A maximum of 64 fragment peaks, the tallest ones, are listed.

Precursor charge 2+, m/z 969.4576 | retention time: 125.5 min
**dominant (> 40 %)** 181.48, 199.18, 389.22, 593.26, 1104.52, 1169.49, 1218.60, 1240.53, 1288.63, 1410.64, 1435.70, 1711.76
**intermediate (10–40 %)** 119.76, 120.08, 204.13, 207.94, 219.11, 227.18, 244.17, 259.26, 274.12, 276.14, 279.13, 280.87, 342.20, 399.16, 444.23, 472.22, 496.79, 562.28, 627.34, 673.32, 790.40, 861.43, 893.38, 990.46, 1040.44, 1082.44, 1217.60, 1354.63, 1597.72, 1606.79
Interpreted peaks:
593.26: y5
893.38: y7
1040.44: y8
1169.49: y9
1240.53: y10
1410.64: y12
1711.76: y14
227.18: b2
342.20: b3
673.32: b11 2+
199.18: a2
472.22: internal IDWG
120.08: Imm-F
Best hit: LIDWGLAEFYHPGQEY - 0.99
Modifications: none; Calculated monoisotopic mass: 1936.8996 Da; Explained intensity: 37%; Backbone bonds with an ion: 8 of 15; Neutral mass: 1936.901 Da; Specificity: one end was not made by the enzyme

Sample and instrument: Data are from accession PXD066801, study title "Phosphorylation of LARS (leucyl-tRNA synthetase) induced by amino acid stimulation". organism=Homo sapiens. Sample details: strain: HEK293T; material: cells; genotype: overexpression of FLAG-tagged LARS; extract: anti-FLAG affinity purification, in-gel digest of LARS band. Enzyme used for proteolysis: trypsin. MS instrument: Orbitrap Eclipse.